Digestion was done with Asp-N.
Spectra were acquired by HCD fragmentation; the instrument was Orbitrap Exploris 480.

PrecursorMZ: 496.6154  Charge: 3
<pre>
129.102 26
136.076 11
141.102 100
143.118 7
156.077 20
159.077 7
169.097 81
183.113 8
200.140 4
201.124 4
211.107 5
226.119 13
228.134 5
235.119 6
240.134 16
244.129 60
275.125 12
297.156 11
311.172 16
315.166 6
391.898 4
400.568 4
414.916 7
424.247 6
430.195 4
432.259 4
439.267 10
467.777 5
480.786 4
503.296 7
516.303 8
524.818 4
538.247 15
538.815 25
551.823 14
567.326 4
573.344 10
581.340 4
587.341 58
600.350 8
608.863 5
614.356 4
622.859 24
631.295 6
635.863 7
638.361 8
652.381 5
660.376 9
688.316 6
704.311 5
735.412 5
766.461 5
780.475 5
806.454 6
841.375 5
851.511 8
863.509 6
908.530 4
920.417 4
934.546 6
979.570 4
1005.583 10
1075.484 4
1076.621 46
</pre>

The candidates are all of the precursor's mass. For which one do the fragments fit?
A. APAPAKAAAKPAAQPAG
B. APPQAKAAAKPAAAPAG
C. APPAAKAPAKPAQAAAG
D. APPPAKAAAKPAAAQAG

B fits best.

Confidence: almost certain
Identified fragments: 141.102 -> a2 | 169.097 -> b2 | 200.140 -> int. AK | 226.119 -> y3-18 | 240.134 -> int. PAA | 244.129 -> y3 | 297.156 -> y4-18 | 311.172 -> int. PAAA | 315.166 -> y4 | 467.777 -> b10^2+ | 516.303 -> b11^2+ | 551.823 -> b12^2+ | 567.326 -> int. PQAKAA | 587.341 -> b13^2+ | 622.859 -> b14^2+ | 660.376 -> y15^2+ | 735.412 -> b8 | 806.454 -> b9 | 934.546 -> b10